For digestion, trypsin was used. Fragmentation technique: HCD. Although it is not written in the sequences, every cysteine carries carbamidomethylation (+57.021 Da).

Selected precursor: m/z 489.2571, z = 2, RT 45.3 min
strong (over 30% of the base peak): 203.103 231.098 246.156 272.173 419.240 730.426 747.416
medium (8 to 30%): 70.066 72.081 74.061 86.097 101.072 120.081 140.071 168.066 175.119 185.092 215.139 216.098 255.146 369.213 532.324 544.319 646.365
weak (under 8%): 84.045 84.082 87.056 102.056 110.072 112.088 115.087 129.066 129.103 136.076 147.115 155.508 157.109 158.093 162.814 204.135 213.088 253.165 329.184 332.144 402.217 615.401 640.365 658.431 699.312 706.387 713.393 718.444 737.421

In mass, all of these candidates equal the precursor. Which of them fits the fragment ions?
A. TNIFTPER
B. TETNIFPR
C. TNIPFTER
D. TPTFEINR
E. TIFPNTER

B fits best.

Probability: 0.99
Fragment assignments: 70.066 is immonium P; 74.061 is a1; 84.045 is immonium E-H2O; 86.097 is immonium L/I; 87.056 is immonium N; 102.056 is immonium E; 112.088 is immonium R-NH3; 120.081 is immonium F; 157.109 is y1-H2O; 158.093 is y1-NH3; 175.119 is y1; 203.103 is a2; 213.088 is b2-H2O; 216.098 is int TN; 231.098 is b2; 255.146 is y2-NH3; 272.173 is y2; 329.184 is int TNI; 332.144 is b3; 402.217 is y3-NH3; 419.240 is y3; 532.324 is y4; 646.365 is y5; 747.416 is y6